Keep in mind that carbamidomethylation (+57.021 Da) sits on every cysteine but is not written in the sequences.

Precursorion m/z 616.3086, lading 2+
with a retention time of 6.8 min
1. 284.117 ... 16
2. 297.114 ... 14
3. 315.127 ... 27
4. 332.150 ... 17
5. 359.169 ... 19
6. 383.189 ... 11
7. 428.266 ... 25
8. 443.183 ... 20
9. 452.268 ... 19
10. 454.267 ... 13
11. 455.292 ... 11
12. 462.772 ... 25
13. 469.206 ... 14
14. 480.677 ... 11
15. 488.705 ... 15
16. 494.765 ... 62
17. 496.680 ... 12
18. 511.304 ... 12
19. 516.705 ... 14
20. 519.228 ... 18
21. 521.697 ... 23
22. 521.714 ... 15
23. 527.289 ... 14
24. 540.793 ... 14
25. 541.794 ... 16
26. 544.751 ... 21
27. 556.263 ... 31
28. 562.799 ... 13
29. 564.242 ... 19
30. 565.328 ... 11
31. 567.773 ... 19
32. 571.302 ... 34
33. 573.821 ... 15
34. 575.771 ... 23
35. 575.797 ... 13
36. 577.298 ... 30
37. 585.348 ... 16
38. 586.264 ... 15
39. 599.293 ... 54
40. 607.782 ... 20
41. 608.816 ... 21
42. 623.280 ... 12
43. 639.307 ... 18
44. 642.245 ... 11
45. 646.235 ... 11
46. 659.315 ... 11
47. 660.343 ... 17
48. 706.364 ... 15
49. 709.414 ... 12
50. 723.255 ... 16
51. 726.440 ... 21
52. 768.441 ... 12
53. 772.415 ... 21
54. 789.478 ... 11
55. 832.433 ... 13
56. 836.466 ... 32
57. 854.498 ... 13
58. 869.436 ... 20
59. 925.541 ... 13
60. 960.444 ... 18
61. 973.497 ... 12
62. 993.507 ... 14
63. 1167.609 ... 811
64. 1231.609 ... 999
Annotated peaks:
y3 +RPR 428.266
y8^2 494.765
b3 +NEA 315.127
b4 +Q 443.183
b5 +L 556.263
b8 +TM(ox)R 960.444
y4-CH4SO 511.304
y5-NH3 659.315
y6-NH3 772.415
b3-H2O 297.114
b6-H2O 639.307
parent 1231.609
Top candidate: NEAQLTM(ox)RPR - strong, 90%
PTMs: oxidation on M7; Monoisotopic mass: 1230.6139 Da; Matched intensity: 43%; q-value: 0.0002; Precursor neutral mass: 1230.603 Da

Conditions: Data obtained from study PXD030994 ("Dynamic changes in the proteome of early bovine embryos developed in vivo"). Biological source: Bos taurus. Sample details: strain: Holstein (donor dams); material: pooled embryos; setting: developed in vivo; time: 8-12 cell stage. The digestion used trypsin. The measurements were made on timsTOF Pro.